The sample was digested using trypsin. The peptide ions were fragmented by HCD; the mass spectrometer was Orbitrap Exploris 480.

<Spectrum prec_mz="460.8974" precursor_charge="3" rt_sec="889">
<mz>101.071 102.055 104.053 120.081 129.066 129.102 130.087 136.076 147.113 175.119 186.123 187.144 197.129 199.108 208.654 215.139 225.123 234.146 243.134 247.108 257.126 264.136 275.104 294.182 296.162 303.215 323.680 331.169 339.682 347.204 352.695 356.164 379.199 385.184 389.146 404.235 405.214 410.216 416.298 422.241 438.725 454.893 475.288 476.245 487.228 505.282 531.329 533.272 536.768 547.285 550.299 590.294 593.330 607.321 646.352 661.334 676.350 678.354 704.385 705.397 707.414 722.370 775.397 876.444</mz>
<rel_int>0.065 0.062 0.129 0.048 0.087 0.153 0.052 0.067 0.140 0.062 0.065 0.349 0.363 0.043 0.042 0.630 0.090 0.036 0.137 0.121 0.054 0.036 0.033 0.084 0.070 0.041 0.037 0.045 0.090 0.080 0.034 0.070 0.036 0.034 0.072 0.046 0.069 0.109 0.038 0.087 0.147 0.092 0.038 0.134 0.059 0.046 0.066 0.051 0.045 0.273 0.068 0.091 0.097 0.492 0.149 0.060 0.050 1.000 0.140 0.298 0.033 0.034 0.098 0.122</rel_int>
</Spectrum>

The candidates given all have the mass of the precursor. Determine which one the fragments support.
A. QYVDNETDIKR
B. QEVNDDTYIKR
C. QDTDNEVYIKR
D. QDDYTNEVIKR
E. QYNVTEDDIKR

E.

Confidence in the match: firm
Fragment assignments: 175.119 (y1 +R) | 303.215 (y2 +K) | 416.298 (y3 +I) | 208.654 (y3^2+) | 531.329 (y4 +D) | 646.352 (y5 +D) | 323.680 (y5^2+) | 775.397 (y6 +E) | 876.444 (y7 +T) | 438.725 (y7^2+) | 379.199 (y6-18^2+) | 536.768 (y9-17^2+) | 275.104 (b2-17) | 389.146 (b3-17) | 487.228 (b4-18) | 101.071 (a1) | 264.136 (a2) | 454.893 (precursor-18^3+) | 102.055 (imm. E) | 136.076 (imm. Y)